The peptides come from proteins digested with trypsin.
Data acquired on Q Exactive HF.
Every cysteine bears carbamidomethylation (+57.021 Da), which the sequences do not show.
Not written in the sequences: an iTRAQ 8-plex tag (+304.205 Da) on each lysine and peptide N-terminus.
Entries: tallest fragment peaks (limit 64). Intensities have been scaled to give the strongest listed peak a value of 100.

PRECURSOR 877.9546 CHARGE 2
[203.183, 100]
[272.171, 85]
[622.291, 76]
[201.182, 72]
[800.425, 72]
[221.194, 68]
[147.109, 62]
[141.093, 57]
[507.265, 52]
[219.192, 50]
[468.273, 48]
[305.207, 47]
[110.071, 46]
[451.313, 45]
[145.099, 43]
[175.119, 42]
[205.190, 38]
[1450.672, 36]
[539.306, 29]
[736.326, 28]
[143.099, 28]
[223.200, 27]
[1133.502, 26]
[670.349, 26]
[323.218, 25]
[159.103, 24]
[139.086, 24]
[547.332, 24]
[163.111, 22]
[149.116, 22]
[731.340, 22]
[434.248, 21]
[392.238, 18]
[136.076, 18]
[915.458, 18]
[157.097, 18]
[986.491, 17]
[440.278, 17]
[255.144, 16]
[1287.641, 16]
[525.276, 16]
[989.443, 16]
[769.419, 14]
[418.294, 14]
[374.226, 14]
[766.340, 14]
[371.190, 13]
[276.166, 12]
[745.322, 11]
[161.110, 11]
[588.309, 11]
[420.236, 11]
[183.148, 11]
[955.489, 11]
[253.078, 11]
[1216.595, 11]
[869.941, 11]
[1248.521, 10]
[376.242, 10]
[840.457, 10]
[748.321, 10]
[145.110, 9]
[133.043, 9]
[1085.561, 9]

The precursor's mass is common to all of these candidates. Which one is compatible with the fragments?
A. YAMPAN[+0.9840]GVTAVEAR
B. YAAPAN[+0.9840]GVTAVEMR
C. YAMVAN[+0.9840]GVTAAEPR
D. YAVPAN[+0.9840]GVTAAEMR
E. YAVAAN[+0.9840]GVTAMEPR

Choice C, YAMVAN[+0.9840]GVTAAEPR. Matched ions (b and y): 7 for A, 5 for B, 14 for C, 5 for D and 6 for E.

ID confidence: 0.99
Matched peaks:
136.076  imm. Y
175.119  y1
255.144  y2-NH3
272.171  y2
440.278  a1
468.273  b1
525.276  y5-H2O
539.306  b2
670.349  b3
769.419  b4
800.425  y8
840.457  b5
915.458  y9
955.489  b6
986.491  y10
1085.561  y11
1216.595  y12
1287.641  y13